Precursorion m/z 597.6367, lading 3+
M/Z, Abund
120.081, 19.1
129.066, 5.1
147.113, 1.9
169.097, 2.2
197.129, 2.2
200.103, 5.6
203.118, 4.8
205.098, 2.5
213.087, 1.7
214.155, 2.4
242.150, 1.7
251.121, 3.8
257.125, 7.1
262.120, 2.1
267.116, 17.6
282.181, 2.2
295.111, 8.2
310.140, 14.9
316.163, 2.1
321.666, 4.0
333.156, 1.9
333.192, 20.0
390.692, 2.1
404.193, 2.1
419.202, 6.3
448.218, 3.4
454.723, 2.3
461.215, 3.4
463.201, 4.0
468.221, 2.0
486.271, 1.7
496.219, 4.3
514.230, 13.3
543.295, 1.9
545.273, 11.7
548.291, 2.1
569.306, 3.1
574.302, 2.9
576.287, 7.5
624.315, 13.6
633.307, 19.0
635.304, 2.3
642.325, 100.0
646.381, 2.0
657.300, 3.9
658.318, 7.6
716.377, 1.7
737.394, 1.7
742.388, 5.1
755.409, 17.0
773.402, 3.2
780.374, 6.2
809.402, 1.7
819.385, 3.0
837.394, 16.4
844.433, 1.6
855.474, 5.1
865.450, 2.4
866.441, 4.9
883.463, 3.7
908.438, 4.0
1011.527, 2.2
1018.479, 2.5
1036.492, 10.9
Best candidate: M[+15.9949]FPALGFGAQLPPDWK, 0.99
Mods: oxidation on M1 | Molecular formula: C86H123N19O21S | Precursor error: +1.2 ppm | Intensity explained: 85% | Backbone bonds with an ion: 13 of 15 | Measured neutral mass: 1789.888 Da | Order not shown by the fragments: M1-F2, P3-A4
Fragment ions: 642.33 is y5 | 333.19 is y2 | 120.08 is Imm-F | 633.31 is b6 | 267.12 is a2 | 755.41 is y6 | 837.39 is b8 | 310.14 is internal-PPD | 624.32 is y5-H2O | 545.27 is y4 | 1036.49 is b10 | 295.11 is b2 | 576.29 is b5 | 257.13 is internal-GAQ | 780.37 is b7 | 200.10 is internal-AQ | 129.07 is internal-GA | 866.44 is y7-NH3 | 496.22 is internal-PPDW | 908.44 is b9 | 463.20 is b4 | 321.67 is y5++ | 883.46 is y7 | 448.22 is y3 | 773.40 is b8-CH4SO | 569.31 is b6-CH4SO | 819.39 is b8-H2O | 205.10 is internal-GF | 1018.48 is b10-H2O | 865.45 is y7-H2O | 214.16 is internal-QL-CO | 1011.53 is y9 | 169.10 is internal-PA | 282.18 is internal-PAL | 316.16 is y2-NH3 | 404.19 is internal-FGAQ | 548.29 is a5 | 262.12 is internal-GFG | 333.16 is internal-GFGA | 543.30 is internal-PALGFG | 147.11 is y1 | 809.40 is a8 | 486.27 is internal-PALGF | 737.39 is y6-H2O | 242.15 is internal-QL | 716.38 is b7-CH4SO | 213.09 is internal-PD | 844.43 is b9-CH4SO

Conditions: Source species: Homo sapiens. The protease here was trypsin. For these spectra the fragmentation method was HCD.